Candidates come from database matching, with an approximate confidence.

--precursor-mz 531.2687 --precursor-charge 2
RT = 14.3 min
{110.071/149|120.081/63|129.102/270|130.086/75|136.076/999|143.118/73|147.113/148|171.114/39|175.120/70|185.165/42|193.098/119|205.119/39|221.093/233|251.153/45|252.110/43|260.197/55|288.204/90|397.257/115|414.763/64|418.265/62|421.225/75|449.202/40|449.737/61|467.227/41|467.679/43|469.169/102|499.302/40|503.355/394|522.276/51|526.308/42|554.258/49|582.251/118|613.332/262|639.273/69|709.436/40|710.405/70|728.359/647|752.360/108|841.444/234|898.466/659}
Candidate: YGIDSEHLK
Confidence: firm, 99%
Modifications: none | Elemental formula: C47H72N12O16 | Calculated mass: 1060.5189 Da | Intensity explained: 75% | Protein: DUF483 domain-containing protein (MMP1598, Q6LWV6) | Protein's organism: Methanococcus maripaludis
Annotation: y1 = 147.113, y2 = 260.197, y3 = 397.257, y5 = 613.332, y6 = 728.359, y7 = 841.444, y7²⁺ = 421.225, y8 = 898.466, y8²⁺ = 449.737, b2 = 221.093, b4 = 449.202, y1-H2O = 129.102, y1-NH3 = 130.086, a2 = 193.098, int GI-CO = 143.118, int GI = 171.114, int HL = 251.153, int SEHL = 467.227, int DSEH = 469.169, imm. H = 110.071, imm. Y = 136.076

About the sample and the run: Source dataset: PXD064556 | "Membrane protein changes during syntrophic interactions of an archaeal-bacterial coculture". The study's record names Nitratidesulfovibrio vulgaris str. Hildenborough and Methanococcus maripaludis S2. Conditions of this sample: treatment: monoculture; material: whole cells; medium: CCMA medium, anaerobic, 37 °C; time: stationary phase. Digest: trypsin. Instrument: Orbitrap Exploris 480; fragmentation: HCD.